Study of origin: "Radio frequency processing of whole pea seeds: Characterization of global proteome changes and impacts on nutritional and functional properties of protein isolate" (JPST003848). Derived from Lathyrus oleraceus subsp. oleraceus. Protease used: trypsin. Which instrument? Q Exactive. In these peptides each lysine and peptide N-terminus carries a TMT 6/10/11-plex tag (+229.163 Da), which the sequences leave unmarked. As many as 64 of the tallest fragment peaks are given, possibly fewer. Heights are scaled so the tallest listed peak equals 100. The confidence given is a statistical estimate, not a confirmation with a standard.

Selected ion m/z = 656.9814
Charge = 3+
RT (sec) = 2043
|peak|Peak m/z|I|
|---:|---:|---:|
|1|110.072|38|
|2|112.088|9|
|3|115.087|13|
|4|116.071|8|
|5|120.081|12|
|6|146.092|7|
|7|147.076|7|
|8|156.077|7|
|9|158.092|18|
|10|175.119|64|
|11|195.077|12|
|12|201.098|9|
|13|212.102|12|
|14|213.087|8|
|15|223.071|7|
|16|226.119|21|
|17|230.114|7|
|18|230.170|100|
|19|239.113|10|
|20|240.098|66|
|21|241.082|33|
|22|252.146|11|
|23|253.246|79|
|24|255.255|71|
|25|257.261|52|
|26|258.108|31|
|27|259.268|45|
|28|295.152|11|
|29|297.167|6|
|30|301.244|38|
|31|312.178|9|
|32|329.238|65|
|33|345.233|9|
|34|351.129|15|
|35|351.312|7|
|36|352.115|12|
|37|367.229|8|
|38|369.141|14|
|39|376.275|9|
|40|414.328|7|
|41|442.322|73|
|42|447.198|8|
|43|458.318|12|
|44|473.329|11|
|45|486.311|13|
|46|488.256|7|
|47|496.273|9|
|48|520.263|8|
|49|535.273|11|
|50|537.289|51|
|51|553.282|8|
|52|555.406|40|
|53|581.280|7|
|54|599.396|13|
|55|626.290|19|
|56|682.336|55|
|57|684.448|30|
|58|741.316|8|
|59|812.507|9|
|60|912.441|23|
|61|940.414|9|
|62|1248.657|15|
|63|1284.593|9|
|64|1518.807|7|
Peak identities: y1 +R (175.119); y6 (626.290); y7 +D (741.316); y9 +AQ (940.414); b1 +H (367.229); b2 +E (496.273); b4 +AD (682.336); y1-NH3 (158.092); b6-H2O (912.441); immonium H (110.072); immonium R-NH3 (112.088); immonium F (120.081); whole tag (230.170)
Peptide: HEADFTVAQDGSGSYR, 90%
Theoretical neutral mass: 1967.9176 Da | Mass error: +2.4 ppm | Bond coverage: 7 of 15 | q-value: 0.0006 | From protein: Pectinesterase (KIW84_076417, A0A9D4VWF3) | Protein positions: 173-188 | Taxon: Pisum sativum | Neutral mass: 1967.922 Da | Order taken from the database: A3-D4, F5-V7, A8-Q9, G11-Y15